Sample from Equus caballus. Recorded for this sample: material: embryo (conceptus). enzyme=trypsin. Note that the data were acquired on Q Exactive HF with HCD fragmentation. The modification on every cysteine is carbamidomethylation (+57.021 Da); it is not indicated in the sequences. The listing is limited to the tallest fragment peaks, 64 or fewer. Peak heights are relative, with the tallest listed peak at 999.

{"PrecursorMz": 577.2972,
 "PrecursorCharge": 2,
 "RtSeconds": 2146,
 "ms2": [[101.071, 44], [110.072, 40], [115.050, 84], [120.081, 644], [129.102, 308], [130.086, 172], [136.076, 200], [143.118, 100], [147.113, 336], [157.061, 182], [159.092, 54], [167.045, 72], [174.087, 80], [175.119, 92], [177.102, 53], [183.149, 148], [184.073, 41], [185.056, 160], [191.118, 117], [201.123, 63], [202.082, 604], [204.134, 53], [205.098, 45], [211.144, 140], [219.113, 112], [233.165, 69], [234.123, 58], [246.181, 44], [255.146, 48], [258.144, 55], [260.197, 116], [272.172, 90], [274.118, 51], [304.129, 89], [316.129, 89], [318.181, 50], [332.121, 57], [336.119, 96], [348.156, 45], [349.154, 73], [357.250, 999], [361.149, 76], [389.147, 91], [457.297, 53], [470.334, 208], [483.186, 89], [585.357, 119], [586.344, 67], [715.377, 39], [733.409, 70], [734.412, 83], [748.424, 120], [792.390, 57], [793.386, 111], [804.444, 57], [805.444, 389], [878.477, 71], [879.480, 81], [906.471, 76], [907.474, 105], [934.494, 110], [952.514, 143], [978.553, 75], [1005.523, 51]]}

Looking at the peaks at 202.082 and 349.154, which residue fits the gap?
Gap: 147.072 | Match: phenylalanine (F) | Residue mass: 147.068

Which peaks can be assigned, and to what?
y1 +K at 147.113, y2 +L at 260.197, y3 +P at 357.250, y4 +I at 470.334, y5 +D at 585.357, y6 +Y at 748.424, y7 +G at 805.444, y8 +F at 952.514, b2 +SN at 202.082, b3 +F at 349.154, y1-H2O at 129.102, y1-NH3 at 130.086, b2-H2O at 184.073, b2-NH3 at 185.056, b3-NH3 at 332.121, b4-NH3 at 389.147, a2 at 174.087, FG-CO internal at 177.102, IP-CO internal at 183.149, FG internal at 205.098, IP internal at 211.144, GYD internal at 336.119, FGYD internal at 483.186, imm(F) at 120.081, imm(Y) at 136.076

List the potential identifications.
SNFGYDIPLK
Match confidence: high, 99%

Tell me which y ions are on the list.
y1, y2, y3, y4, y5, y6, y7 and y8.